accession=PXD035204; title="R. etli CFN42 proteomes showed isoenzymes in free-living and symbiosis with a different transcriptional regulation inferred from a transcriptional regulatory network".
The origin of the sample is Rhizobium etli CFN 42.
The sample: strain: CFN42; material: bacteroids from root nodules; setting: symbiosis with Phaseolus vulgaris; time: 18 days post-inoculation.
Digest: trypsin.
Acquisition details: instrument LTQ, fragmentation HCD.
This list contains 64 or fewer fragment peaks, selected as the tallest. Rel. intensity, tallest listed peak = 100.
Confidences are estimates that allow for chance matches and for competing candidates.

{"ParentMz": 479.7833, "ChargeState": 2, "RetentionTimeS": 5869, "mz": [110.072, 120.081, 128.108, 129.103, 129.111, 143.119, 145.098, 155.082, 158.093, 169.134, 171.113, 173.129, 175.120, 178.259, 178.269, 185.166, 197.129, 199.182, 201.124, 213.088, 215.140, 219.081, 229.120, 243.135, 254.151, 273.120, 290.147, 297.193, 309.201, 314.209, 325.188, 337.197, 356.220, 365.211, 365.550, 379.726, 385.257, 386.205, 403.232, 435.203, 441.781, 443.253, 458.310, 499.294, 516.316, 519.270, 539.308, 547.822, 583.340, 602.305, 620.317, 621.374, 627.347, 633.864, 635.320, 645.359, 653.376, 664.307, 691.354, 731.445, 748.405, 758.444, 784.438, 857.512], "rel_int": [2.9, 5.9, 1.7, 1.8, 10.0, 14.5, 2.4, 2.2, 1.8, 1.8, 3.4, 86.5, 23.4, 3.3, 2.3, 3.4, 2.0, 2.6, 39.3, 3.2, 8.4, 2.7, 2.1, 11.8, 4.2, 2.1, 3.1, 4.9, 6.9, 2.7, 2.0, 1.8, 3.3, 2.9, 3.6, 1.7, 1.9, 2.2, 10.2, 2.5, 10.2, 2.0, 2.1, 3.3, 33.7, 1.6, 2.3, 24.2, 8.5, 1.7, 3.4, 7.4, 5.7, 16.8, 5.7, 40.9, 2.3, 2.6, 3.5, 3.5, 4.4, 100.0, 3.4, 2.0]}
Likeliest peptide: TVIEIIDR (0.99)
Mods: none; Molecular formula: C42H75N11O14; Calculated mass: 957.5495 Da; Taxon: Rhizobium etli
Peaks accounted for:
mz,ion
758.44,y6
173.13,a2
645.36,y5
201.12,b2
516.32,y4
175.12,y1
243.14,internal-IE
403.23,y3
215.14,internal-IE-CO
627.35,y5-H2O
356.22,internal-IEI
499.29,y4-NH3
290.15,y2
314.21,b3
386.21,y3-NH3
273.12,y2-NH3
229.12,internal-ID
857.51,y7
443.25,b4
158.09,y1-NH3
379.73,y6^2